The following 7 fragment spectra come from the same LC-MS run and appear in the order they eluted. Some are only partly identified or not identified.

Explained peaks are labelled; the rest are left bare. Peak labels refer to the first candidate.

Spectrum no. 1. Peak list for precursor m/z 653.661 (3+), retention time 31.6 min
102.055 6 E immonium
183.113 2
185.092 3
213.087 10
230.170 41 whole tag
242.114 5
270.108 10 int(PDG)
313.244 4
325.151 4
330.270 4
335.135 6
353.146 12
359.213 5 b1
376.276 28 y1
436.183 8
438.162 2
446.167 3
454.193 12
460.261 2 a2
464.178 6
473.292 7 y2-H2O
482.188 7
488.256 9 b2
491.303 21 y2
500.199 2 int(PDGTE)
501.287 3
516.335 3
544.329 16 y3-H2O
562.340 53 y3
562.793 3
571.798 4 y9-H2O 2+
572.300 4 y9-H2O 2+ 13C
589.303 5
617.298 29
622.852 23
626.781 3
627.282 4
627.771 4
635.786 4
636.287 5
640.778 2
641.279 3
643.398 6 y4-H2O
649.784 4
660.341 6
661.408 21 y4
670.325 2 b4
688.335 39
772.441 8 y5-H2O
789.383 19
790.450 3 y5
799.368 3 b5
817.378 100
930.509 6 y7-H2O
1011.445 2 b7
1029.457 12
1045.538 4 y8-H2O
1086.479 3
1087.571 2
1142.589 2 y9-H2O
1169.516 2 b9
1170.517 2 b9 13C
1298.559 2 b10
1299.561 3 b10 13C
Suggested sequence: (tmt)-EEQ(-nh3)AEPDGTEVADK(tmt)
Reliability: likely, 75%
Precursor neutral mass: 1957.961 Da

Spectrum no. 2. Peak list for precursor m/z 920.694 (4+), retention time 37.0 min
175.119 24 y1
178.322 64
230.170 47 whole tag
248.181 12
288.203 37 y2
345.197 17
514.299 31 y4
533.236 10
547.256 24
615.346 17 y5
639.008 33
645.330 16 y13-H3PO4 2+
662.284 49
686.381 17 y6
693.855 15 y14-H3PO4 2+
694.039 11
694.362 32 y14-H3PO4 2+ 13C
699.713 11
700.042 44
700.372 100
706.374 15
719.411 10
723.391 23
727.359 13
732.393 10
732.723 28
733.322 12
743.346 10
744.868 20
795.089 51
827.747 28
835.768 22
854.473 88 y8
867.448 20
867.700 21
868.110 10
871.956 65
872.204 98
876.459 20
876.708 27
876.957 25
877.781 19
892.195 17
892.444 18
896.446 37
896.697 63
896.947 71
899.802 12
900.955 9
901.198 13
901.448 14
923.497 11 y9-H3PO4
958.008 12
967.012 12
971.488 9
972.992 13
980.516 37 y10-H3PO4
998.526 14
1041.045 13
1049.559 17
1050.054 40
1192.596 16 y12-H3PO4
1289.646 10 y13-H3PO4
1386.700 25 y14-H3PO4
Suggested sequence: (tmt)-NSDNAPEK(tmt)GNK(tmt)SPS(ph)PPPDGS(ph)PAATPEIR isolated at M+2
Reliability: possible, 55%
Alternatives: (tmt)-NSDNAPEK(tmt)GNK(tmt)S(ph)PSPPPDGS(ph)PAATPEIR isolated at M+2 [unlikely, 20%]; (tmt)-NS(ph)DNAPEK(tmt)GNK(tmt)SPSPPPDGS(ph)PAATPEIR isolated at M+2 [unlikely, 10%]
The peaks do not settle the modification site.
Precursor neutral mass: 3678.747 Da (M+2 peak)

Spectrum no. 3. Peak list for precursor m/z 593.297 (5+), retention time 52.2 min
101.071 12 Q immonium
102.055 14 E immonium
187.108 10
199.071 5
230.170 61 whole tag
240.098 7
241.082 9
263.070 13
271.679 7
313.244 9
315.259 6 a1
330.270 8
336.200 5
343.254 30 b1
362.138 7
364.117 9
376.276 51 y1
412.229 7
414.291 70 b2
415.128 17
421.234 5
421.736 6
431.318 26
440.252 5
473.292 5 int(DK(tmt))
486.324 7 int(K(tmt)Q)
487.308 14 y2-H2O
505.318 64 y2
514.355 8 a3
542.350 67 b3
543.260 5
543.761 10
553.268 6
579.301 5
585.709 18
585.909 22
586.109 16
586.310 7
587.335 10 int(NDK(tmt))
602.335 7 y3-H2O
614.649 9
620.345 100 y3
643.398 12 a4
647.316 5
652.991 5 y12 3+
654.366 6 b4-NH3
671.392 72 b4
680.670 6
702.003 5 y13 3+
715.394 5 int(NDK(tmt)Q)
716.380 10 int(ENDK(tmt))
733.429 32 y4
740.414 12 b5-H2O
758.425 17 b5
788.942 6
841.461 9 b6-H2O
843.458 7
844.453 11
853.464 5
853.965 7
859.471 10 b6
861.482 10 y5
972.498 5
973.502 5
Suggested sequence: (tmt)-LAQESTM(ox)DVENDK(tmt)QQLDEK(tmt) plus a calcium ion in place of two protons (+37.947 Da), site not determined
Reliability: probable, 90%
Precursor neutral mass: 2961.449 Da

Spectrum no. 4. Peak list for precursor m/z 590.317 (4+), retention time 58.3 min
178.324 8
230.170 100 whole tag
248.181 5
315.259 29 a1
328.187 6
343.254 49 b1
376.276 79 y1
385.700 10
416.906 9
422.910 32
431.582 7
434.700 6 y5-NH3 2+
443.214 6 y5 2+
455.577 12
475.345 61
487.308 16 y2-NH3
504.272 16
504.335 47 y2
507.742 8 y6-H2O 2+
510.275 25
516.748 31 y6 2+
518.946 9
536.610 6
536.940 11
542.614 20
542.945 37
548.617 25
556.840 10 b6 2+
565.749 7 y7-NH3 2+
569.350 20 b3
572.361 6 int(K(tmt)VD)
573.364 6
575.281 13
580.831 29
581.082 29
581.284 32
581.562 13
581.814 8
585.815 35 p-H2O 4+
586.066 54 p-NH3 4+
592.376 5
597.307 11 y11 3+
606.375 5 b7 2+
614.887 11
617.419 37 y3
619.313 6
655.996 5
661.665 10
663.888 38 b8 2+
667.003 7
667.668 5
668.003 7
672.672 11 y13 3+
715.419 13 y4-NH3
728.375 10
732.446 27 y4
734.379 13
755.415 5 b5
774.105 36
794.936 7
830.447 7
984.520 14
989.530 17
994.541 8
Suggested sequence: (tmt)-IPEGEK(tmt)VDFDDIQK(tmt) + a calcium ion in place of two protons (+37.947 Da) (site open)
Reliability: probable, 90%
Precursor neutral mass: 2357.239 Da

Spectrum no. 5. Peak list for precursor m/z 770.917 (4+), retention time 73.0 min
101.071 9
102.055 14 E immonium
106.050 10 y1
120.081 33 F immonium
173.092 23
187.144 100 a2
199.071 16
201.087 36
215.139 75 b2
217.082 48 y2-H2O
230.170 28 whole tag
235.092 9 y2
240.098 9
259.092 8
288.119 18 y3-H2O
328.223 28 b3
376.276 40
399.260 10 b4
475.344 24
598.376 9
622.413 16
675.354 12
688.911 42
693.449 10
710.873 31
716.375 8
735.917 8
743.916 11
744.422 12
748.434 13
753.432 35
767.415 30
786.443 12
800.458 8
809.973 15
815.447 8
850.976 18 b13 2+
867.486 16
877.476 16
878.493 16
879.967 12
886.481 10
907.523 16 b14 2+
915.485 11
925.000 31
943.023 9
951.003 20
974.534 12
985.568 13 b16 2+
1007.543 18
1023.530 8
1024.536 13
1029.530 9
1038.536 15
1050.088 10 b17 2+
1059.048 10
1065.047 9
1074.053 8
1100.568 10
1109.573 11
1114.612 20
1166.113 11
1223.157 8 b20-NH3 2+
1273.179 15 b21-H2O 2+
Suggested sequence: TLLAAGDK(tmt)DGDGK(tmt)IGVEEFSTLVAES
Reliability: probable, 90%
Precursor neutral mass: 3079.639 Da

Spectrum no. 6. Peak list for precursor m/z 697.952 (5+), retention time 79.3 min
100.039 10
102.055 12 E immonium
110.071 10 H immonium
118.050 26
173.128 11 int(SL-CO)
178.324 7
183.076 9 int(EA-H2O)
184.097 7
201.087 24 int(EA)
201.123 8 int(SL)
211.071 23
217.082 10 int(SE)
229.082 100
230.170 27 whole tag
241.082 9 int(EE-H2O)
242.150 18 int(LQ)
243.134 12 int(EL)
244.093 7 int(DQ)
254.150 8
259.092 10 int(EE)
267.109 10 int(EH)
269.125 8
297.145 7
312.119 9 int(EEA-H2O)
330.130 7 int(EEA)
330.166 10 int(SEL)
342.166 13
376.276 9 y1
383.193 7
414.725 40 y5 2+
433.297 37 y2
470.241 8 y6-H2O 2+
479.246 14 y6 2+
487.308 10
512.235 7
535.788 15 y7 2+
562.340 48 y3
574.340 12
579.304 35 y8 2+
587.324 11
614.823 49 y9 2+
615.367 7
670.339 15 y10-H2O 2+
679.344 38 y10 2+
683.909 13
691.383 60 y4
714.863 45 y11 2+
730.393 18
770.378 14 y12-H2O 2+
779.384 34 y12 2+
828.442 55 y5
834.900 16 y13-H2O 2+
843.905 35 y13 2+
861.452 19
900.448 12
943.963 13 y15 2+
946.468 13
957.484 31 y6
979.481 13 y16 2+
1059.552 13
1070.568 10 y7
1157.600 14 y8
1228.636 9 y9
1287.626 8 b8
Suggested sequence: (tmt)-QIDQEK(succ)SELQASLEEAEASLEHEEGK(tmt)
Reliability: probable, 90%
Precursor neutral mass: 3484.724 Da

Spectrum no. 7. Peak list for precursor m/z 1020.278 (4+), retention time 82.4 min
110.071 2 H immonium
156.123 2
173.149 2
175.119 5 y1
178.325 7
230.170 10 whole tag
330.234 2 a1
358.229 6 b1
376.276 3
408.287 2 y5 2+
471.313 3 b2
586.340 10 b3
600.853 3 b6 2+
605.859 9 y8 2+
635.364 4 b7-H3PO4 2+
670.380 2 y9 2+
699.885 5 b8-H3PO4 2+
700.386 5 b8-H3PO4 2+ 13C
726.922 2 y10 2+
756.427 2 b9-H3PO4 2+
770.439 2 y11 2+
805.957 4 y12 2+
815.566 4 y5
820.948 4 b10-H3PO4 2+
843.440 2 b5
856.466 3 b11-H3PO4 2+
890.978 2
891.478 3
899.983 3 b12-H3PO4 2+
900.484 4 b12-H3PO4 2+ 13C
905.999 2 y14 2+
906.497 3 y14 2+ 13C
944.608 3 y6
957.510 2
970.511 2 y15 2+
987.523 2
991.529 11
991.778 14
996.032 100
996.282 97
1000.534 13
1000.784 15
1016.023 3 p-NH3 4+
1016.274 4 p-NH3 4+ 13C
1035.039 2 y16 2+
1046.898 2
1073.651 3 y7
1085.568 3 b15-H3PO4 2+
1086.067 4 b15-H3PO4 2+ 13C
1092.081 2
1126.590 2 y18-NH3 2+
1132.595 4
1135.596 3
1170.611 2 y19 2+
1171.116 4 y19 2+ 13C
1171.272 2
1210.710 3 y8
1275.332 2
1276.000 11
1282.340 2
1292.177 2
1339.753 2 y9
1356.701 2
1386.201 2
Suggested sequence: (tmt)-QIDQEK(tmt)S(ph)ELQ(deam)ASLEEAEASLEHEEGK(tmt)ILR
Reliability: probable, 90%
Precursor neutral mass: 4077.083 Da

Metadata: The sample was obtained from Mus musculus. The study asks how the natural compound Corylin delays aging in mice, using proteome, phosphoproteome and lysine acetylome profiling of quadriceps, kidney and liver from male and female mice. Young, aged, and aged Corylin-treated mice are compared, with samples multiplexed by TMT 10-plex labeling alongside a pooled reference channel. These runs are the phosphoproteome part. For digestion, trypsin was used. Measured on Orbitrap Fusion Lumos.